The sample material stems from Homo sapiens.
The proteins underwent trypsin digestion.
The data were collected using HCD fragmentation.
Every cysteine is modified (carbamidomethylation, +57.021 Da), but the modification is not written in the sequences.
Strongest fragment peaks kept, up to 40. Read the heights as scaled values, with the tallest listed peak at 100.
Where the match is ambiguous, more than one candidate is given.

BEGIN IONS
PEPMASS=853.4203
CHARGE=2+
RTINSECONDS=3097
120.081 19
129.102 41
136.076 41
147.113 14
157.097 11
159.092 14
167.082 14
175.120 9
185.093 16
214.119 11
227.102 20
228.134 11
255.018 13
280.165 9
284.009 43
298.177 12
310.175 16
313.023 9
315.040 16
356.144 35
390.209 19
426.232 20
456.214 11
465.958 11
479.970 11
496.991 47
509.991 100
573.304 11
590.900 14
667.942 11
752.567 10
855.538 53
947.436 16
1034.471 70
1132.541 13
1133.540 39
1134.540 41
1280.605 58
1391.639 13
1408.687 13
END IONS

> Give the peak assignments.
[(147.113, "y1"), (390.209, "y3"), (947.436, "y7"), (1034.471, "y8"), (1133.540, "y9"), (1280.605, "y10"), (185.093, "b2"), (298.177, "b3"), (426.232, "b4"), (573.304, "b5"), (129.102, "y1-H2O"), (1391.639, "y11-NH3"), (167.082, "b2-H2O"), (280.165, "b3-H2O"), (157.097, "a2"), (120.081, "immonium F"), (159.092, "immonium W"), (1134.540, "y9 isotope")]

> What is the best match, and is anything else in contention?
PSLQFVSWNQEGWK, probability 99%

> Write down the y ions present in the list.
y1, y3, y7, y8, y9 and y10.